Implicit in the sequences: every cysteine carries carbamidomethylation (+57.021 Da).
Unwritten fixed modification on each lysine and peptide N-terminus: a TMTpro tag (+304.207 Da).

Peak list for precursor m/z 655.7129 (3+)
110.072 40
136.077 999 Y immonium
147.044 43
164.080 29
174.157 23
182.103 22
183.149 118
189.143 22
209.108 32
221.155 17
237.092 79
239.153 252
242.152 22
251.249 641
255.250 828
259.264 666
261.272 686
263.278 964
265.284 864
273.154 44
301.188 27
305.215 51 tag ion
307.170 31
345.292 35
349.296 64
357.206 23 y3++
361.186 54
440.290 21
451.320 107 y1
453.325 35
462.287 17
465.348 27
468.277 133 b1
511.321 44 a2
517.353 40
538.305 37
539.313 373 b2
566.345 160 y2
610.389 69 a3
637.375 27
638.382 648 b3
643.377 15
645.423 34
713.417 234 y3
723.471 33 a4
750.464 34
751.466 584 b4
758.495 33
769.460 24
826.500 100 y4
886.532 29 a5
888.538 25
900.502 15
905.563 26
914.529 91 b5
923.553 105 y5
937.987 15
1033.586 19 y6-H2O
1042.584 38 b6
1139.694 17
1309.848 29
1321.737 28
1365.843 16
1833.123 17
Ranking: {"YAVLYQPLFDK": "99%"}
Precursor error: -5.1 ppm
Share of listed intensity explained: 38%
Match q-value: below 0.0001

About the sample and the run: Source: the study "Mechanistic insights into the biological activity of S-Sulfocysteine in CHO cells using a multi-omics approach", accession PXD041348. Sampled organism(s): Cricetulus griseus. Sample conditions: run type: fraction series; strain: CHO-K1 GS; material: cells; extract: tryptic peptides, high pH reversed-phase fraction; fraction: fraction 4. Enzyme used for proteolysis: trypsin. The spectra were recorded on timsTOF Pro.